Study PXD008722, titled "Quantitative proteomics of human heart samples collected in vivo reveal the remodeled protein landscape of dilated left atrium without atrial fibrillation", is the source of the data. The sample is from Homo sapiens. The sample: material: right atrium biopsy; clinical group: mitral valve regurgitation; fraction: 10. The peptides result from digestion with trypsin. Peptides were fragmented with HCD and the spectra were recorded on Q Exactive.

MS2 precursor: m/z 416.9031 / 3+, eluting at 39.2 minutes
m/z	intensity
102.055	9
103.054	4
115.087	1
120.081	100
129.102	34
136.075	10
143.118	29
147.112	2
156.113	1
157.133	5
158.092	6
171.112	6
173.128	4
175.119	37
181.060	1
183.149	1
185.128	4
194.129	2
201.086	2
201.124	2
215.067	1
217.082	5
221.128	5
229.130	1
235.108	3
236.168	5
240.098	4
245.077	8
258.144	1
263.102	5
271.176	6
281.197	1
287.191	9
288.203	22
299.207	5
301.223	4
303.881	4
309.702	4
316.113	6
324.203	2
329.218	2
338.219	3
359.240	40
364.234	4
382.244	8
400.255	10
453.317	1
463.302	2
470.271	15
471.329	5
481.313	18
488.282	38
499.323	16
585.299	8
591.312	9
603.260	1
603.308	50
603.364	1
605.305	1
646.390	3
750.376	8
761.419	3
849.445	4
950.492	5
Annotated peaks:
imm. F: 120.081
y5: 603.308
y3: 359.240
y4: 488.282
y1: 175.119
a2: 143.118
y2: 288.203
b5-H2O: 481.313
b5: 499.323
y4-H2O: 470.271
b4: 400.255
imm. E: 102.055
b4-H2O: 382.244
y6: 750.376
internal-DE: 245.077
y5-H2O: 585.299
internal-DEA: 316.113
y1-NH3: 158.092
y2-NH3: 271.176
b2: 171.112
y8: 950.492
internal-FD: 263.102
a5: 471.329
internal-AI-CO: 157.133
b3: 299.207
internal-DE-CO: 217.082
internal-TV-CO: 173.128
internal-AI: 185.128
y7: 849.445
b7: 761.419
b6: 646.390
internal-FD-CO: 235.108
internal-TV: 201.124
internal-KTV: 329.218
internal-EA: 201.086
b3-H2O: 281.197
Candidate: GLKTVFDEAIR (firm)
Mass error: +0.1 ppm; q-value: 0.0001; Observed mass: 1247.687 Da; Order not shown by the fragments: G1-L2